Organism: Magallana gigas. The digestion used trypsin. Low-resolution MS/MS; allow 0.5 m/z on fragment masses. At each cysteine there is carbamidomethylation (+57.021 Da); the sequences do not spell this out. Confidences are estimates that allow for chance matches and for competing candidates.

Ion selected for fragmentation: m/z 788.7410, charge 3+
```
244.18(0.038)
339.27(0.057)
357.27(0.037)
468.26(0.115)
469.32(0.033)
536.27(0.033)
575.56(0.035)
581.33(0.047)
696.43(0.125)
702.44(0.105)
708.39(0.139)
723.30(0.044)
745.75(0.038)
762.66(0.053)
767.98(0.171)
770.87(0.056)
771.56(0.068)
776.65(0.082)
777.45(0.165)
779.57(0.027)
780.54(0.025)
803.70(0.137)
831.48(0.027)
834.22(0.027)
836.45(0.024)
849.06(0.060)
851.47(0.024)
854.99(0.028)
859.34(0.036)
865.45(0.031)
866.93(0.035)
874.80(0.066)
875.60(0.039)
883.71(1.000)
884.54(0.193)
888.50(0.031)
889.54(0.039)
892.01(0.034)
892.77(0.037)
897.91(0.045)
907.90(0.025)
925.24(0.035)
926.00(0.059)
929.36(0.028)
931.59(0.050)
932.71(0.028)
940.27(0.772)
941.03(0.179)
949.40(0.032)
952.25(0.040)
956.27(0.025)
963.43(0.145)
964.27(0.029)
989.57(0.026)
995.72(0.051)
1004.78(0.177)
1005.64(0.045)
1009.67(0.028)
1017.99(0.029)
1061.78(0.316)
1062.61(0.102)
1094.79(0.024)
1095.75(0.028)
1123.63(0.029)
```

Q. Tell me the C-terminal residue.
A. Lysine, written K.

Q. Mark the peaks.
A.
y2	244.18
y7	836.45
y8	949.40
y10++	575.56
y14++	803.70
y15++	883.71
y16++	940.27
y18++	1061.78
b4-H2O	468.26
b5-H2O	581.33
b12++ or y18+++	708.39
y17++ or b17++	1004.78
b4-H2O isotope	469.32

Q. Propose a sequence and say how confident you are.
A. ELNELCDEVISLLDNHLLPK
Confidence in the match: very high

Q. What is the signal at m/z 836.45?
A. The ion y7 accounts for m/z 836.45: the last 7 residues (DNHLLPK), charge 1+.

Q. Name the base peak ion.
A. The ion y15++ gives the peak at m/z 883.71; it corresponds to the last 15 residues (CDEVISLLDNHLLPK), charge 2+.